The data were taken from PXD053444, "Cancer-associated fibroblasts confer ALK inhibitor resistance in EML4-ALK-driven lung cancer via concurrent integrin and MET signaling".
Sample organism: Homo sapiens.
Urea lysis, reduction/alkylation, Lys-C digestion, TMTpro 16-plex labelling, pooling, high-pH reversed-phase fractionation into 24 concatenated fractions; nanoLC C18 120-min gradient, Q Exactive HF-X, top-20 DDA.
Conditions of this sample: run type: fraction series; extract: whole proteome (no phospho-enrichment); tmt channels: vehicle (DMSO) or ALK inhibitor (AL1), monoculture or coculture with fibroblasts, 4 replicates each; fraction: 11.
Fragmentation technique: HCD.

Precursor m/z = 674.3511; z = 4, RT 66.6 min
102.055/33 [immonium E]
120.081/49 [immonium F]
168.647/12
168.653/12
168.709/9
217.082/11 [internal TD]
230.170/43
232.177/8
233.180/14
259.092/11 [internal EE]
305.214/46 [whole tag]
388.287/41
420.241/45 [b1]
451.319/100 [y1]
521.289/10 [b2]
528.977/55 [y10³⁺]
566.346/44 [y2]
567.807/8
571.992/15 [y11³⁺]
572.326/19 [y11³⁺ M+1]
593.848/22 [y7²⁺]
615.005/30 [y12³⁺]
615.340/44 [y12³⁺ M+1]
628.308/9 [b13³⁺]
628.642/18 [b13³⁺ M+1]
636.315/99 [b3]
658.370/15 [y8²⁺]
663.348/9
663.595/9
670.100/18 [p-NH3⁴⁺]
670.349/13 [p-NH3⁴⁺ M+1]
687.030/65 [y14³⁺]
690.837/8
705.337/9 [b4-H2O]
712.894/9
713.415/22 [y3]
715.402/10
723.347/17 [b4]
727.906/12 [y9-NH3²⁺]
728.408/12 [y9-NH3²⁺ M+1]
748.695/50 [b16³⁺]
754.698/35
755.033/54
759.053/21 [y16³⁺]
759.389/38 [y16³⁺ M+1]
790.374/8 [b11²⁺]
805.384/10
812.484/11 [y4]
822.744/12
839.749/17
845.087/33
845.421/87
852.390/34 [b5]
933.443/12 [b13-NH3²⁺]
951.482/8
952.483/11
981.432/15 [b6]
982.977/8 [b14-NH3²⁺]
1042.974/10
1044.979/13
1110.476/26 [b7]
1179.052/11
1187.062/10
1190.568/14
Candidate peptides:
  (+304.21)-DTDSEEEIREAFRVFDK(+304.21), probability 0.99
Mods: a TMTpro tag on the N-terminus and a TMTpro tag on K17
Monoisotopic mass: 2693.3794 Da
Share of listed intensity explained: 67%
Bonds covered: 14 of 16
Protein match: Calmodulin-1 (CALM1, P0DP23)
Location: 79-95